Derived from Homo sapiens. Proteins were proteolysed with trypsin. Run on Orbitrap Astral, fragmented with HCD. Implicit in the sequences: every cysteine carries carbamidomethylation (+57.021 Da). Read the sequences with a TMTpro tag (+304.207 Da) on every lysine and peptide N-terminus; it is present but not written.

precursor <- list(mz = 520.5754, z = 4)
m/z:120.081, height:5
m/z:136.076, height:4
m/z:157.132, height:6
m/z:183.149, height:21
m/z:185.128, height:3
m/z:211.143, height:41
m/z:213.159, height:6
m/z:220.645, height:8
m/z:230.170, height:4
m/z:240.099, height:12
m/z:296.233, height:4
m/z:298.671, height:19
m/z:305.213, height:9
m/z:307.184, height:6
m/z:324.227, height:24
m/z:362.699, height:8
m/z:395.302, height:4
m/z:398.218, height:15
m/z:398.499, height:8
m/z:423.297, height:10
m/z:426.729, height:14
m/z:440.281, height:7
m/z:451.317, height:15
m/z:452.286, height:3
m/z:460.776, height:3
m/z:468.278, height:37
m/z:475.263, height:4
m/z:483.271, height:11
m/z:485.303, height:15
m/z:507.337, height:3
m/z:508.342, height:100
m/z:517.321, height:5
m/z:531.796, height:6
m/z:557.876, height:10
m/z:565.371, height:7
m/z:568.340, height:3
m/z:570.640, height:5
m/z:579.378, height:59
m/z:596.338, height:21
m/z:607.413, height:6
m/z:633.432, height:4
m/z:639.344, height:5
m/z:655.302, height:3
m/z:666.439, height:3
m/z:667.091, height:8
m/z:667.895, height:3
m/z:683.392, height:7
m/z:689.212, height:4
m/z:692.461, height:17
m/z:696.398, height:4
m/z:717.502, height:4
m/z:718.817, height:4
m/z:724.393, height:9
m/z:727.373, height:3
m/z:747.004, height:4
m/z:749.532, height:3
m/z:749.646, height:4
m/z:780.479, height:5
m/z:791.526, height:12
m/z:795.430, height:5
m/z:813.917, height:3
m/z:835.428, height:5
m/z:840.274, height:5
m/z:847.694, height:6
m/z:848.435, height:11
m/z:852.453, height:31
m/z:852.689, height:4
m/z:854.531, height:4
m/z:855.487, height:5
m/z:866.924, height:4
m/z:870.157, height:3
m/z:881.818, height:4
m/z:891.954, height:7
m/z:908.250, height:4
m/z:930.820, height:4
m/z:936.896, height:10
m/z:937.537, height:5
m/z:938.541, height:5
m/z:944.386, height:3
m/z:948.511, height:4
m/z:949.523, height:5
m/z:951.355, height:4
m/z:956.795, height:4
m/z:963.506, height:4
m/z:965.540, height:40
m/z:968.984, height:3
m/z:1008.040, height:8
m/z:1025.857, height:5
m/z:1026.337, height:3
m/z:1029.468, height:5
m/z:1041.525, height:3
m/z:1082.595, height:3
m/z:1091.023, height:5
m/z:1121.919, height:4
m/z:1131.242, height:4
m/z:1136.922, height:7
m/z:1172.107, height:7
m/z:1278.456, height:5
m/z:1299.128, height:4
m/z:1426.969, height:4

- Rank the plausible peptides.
  YQQAGLPLIVLAGK
Assignment confidence: confident

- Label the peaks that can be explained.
  y2	508.342
y3	579.378
internal-LP	211.143
b6	965.540
b1	468.278
b5	852.453
internal-LPL	324.227
b2	596.338
internal-LP-28	183.149
y4	692.461
y1	451.317
y5	791.526
y8^2	557.876
internal-PLIV	423.297
b3	724.393
intact tag	305.213
a1	440.281
internal-IV	213.159
internal-LA-28	157.132
internal-PLIVLA	607.413
b5-17	835.428
b4	795.430
a6 M+1	938.541
b6-17 M+1	949.523
a6	937.537
b6-17	948.511
Y immonium	136.076
a3	696.398
a2	568.340
internal-LA	185.128

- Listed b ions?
  b1, b2, b3, b4, b5 and b6.

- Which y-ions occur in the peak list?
  y1, y2, y3, y4, y5 and y8.

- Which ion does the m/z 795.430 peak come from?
  For m/z 795.430, the assignment is b4: the first 4 residues (YQQA), charge 1+.